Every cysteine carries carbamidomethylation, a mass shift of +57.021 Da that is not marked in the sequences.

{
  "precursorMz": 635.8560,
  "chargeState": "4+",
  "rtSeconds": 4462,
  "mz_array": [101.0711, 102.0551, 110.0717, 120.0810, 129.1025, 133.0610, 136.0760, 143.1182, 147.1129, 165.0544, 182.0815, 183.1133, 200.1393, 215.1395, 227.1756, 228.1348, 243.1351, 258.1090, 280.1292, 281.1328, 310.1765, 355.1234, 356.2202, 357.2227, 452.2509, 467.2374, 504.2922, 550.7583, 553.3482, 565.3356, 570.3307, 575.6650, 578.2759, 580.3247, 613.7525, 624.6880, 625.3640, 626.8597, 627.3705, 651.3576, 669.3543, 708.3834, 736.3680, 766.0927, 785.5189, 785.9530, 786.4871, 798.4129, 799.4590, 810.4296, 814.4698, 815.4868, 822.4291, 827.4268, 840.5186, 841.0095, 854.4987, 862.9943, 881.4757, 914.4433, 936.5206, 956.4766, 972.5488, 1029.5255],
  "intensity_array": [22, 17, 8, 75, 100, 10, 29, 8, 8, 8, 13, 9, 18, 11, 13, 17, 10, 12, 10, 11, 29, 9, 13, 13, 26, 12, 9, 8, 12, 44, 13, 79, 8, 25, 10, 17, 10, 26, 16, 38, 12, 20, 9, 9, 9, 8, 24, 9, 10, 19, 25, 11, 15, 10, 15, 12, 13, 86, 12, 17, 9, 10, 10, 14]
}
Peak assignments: 101.07 a1 | 102.06 E immonium | 120.08 F immonium | 200.14 a2 | 228.13 b2 | 575.67 y15(3+) | 624.69 y16(3+) | 669.35 b6 | 785.95 y13(2+) | 798.41 b7-18 | 814.47 y14(2+) | 862.99 y15(2+) | 936.52 y16(2+)
Best match: QVQELAFPGSAQDVERLLKKQR - tentative
Measured neutral mass: 2539.395 Da

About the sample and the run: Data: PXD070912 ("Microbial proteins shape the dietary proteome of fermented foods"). Experimental condition: material: tempeh; extract: SDS lysate, S-Trap tryptic peptides. Protein cleavage by trypsin. Instrument used: Orbitrap Exploris 480. Fragmentation used: HCD.